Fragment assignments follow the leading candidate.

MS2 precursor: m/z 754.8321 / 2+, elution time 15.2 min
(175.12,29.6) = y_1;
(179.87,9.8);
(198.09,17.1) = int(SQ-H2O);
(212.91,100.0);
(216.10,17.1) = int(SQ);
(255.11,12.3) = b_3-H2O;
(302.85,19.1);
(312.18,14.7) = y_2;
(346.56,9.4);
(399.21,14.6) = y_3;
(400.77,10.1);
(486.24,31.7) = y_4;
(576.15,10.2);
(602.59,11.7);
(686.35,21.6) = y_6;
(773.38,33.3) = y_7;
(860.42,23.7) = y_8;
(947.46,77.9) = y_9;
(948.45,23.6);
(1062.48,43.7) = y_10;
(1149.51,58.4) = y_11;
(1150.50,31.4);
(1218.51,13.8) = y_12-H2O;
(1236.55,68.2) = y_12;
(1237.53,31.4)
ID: GSQSSDSSSSLSSHR
Conf.: 0.99
Theoretical neutral mass: 1507.6499 Da; Explained intensity: 65%; Bond coverage: 11 of 14; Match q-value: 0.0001; From protein: Nuclear receptor corepressor 1 (NCOR1, O75376); Species: Homo sapiens; Neutral mass: 1507.650 Da; Residues whose order the peaks leave open: G1-Q3, S10-L11

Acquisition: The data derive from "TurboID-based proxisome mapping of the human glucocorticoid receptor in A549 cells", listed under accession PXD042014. Biological source: Homo sapiens. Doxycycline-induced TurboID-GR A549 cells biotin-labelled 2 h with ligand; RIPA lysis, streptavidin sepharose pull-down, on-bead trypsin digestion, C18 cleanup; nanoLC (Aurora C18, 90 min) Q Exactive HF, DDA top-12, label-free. Sample conditions: strain: A549; material: cells; extract: streptavidin pull-down of biotinylated proteins. The digesting enzyme was trypsin. Which instrument and fragmentation? Q Exactive HF and HCD.